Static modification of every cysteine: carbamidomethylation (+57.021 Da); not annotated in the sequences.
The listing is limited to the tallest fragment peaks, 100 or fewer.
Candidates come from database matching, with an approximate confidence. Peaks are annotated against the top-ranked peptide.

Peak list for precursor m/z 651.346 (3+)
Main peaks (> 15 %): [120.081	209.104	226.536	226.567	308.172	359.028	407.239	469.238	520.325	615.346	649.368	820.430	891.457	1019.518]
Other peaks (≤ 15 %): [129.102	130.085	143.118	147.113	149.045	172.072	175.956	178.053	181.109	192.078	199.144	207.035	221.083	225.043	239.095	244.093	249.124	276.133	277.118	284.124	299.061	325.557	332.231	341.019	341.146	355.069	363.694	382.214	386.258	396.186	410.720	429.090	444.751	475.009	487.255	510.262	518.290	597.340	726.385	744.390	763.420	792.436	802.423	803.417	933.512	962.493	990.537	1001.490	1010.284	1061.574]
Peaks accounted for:
Imm-F: 120.081
y1-H2O: 129.102
y1-NH3: 130.085
y1: 147.113
int. NG: 172.072
a2: 181.109
int. VV: 199.144
b2: 209.104
int. EN: 244.093
int. FE-CO: 249.124
int. GAF: 276.133
int. FE: 277.118
int. EPG: 284.124
b3: 308.172
y3: 332.231
int. PGEG: 341.146
y7-H2O++: 363.694
b4: 407.239
b8++: 410.720
int. PGEGK: 469.238
b10-NH3++: 487.255
y10++: 510.262
y5: 518.290
b5: 520.325
y6-H2O: 597.340
y6: 615.346
b6: 649.368
y7-H2O: 726.385
y7: 744.390
a8: 792.436
b8-H2O: 802.423
b8: 820.430
y8: 891.457
b9: 933.512
y9: 962.493
b10: 990.537
y10: 1019.518
b11: 1061.574
Call: AHVVLENGIGAFEPGEGKK [firm]
Theoretical neutral mass: 1951.0163 Da
Share of listed intensity explained: 74%
Bond coverage: 14 of 18
Protein: Glutathione S-transferase C-terminal-like protein (FOMPIDRAFT_160129, S8ENV8)
Position in protein: 171-189
Precursor neutral mass: 1951.016 Da
Order not fixed by the main ion series: A1-H2, N7-G8, G15-E16, G17-K18

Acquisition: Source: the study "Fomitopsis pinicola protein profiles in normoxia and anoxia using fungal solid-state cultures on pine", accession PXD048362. Sampled organism(s): Fomitopsis pinicola. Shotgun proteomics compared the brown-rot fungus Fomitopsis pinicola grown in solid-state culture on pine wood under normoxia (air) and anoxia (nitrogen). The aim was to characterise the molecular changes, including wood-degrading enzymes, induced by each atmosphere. The proteins were cleaved with trypsin. Mass spectrometer: Orbitrap Exploris 480.